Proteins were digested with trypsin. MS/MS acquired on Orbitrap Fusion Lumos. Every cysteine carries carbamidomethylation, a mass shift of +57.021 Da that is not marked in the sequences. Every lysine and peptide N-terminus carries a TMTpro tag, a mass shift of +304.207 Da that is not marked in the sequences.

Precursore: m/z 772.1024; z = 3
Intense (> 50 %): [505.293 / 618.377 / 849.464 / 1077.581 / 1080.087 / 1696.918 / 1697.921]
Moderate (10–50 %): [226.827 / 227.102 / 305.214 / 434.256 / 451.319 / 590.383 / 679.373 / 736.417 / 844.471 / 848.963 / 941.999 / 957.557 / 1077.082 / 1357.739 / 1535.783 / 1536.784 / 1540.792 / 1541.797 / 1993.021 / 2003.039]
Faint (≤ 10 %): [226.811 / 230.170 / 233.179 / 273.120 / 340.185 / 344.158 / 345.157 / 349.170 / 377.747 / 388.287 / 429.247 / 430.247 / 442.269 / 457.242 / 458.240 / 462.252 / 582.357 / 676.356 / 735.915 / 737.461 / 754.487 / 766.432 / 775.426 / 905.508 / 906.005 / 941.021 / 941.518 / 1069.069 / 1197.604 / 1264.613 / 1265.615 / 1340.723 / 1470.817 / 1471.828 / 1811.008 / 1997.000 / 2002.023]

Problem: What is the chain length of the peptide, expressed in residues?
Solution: 14 amino acid residues.

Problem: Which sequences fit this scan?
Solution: EAIPELPTFEEFRK [0.99]

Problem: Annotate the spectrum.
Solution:
451.32 y1
754.49 y3
377.75 y3++
442.27 y4++
1357.74 y8
679.37 y8++
1470.82 y9
735.92 y9++
1696.92 y11
848.96 y11++
905.51 y12++
941.02 y13++
434.26 b1
505.29 b2
618.38 b3
844.47 b5
957.56 b6
737.46 y3-NH3
1340.72 y8-NH3
590.38 a3
766.43 prec-NH3+++
227.10 internal-PE
340.19 internal-IPE
305.21 tag ion
736.42 y9++ isotope
849.46 y11++ isotope
906.01 y12++ isotope
941.52 y13++ isotope
1471.83 y9 isotope
1697.92 y11 isotope

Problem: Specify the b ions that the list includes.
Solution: b1, b2, b3, b5 and b6.